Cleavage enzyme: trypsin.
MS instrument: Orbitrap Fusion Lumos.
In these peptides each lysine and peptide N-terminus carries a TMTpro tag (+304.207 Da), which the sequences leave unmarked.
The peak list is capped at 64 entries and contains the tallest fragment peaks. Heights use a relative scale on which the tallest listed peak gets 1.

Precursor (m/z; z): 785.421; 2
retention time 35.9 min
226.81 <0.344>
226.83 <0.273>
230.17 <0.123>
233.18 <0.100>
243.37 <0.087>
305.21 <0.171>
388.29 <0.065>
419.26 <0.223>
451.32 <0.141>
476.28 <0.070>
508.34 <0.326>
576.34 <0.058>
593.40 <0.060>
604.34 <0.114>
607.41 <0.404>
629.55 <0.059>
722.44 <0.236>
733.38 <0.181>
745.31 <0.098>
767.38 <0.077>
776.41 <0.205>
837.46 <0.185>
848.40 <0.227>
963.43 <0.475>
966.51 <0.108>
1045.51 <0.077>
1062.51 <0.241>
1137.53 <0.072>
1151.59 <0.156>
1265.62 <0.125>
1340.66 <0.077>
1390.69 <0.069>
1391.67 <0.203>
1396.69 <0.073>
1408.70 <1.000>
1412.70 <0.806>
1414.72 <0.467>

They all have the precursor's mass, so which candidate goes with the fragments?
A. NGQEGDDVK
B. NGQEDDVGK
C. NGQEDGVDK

B, which is NGQEDDVGK. Ion matches (b and y): 8 for A, 14 for B and 10 for C.

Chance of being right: 0.99
Ion assignments: 305.21 [intact tag], 419.26 [b1], 451.32 [y1], 476.28 [b2], 508.34 [y2], 576.34 [a3], 604.34 [b3], 607.41 [y3], 722.44 [y4], 733.38 [b4], 776.41 [prec-H2O^2], 837.46 [y5], 848.40 [b5], 963.43 [b6], 966.51 [y6], 1062.51 [b7], 1151.59 [y8]